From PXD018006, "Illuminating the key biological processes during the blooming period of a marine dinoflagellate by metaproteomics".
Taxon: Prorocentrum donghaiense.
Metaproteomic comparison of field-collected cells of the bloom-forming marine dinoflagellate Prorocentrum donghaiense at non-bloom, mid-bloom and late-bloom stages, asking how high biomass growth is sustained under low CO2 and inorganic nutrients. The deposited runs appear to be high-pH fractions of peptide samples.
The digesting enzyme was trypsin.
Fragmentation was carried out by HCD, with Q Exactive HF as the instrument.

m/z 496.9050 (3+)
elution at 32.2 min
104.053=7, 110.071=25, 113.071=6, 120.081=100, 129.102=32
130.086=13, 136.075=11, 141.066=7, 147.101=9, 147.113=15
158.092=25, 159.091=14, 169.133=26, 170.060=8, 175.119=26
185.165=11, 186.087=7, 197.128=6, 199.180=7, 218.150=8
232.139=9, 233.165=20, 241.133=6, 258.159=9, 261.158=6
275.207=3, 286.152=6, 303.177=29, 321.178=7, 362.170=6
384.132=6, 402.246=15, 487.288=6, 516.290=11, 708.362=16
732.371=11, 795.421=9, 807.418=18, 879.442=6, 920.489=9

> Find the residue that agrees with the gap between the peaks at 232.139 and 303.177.
With a residue mass of 71.037, alanine (A) matches the gap of 71.038.

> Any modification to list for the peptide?
No, none.

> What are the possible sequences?
1. NAMDHLSGFNVAGR: 0.99

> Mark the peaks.
104.053 (immonium M), 110.071 (immonium H), 120.081 (immonium F), 158.092 (a2+), 175.119 (y1+), 186.087 (b2+), 232.139 (y2+), 286.152 (y3-NH3+), 303.177 (y3+), 384.132 (int. MDH), 402.246 (y4+), 516.290 (y5+), 807.418 (y8+), 920.489 (y9+)